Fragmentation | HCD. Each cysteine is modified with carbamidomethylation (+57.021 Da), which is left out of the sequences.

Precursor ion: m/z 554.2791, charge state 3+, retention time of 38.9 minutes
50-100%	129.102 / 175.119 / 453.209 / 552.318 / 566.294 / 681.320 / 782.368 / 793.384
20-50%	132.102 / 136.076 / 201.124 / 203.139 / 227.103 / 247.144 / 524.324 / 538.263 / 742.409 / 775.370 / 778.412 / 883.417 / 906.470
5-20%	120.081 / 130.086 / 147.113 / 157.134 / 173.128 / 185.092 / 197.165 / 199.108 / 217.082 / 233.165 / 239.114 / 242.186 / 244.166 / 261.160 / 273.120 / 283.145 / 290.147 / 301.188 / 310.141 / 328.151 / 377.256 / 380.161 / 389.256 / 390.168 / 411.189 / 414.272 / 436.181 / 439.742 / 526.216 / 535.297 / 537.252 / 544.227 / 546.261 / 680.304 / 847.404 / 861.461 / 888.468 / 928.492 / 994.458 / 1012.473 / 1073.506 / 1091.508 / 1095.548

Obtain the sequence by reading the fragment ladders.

Precursor (3+) at m/z 554.2791: neutral mass 1659.815 Da.

The y ladder begins at 19.018 (water plus a proton) and is read from the C-terminus:
y1 175.119: +156.101 = R
y2 290.147: +115.028 = D
y3 453.209: +163.062 = Y
y4 566.294: +113.085 = L/I
y5 681.320: +115.026 = D
y6 782.368: +101.048 = T
y7 883.417: +101.049 = T
From the last y ion up to MH+: 777.41 = residues not identified by this step

b ladder, starting at 1.007 for a proton, read from the N-terminus:
b2 242.186: +241.179 = possibly K + L/I (order not shown)
b3 389.256: +147.070 = F
b4 552.318: +163.062 = Y
b6 778.412: +226.094 = possibly E + P (order not shown)

What the steps support is [241.179 Da]FY[226.094 Da]TTDLYDR; they leave the rest open. L is written for L/I.

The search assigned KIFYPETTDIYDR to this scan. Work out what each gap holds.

Gap 241.179 -> KI (241.179)
Gap 226.094 -> PE (226.095)
Calculated mass 1659.814 Da; observed 1659.815 Da.

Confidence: near certain, 99%
Fragment ions: 453.209 is y3, 566.294 is y4, 681.320 is y5, 552.318 is b4, 175.119 is y1, 782.368 is y6, 883.417 is y7, 227.103 is internal-PE, 524.324 is a4, 136.076 is Imm-Y, 778.412 is b6, 290.147 is y2, 328.151 is internal-PET, 199.108 is internal-PE-CO, 273.120 is y2-NH3, 436.181 is y3-NH3, 233.165 is internal-IF-CO, 310.141 is internal-PET-H2O, 261.160 is internal-IF, 389.256 is b3, 544.227 is internal-PETTD, 120.081 is Imm-F, 390.168 is internal-YPE, 242.186 is b2, 535.297 is b4-NH3, 1091.508 is y9-H2O, 217.082 is internal-TD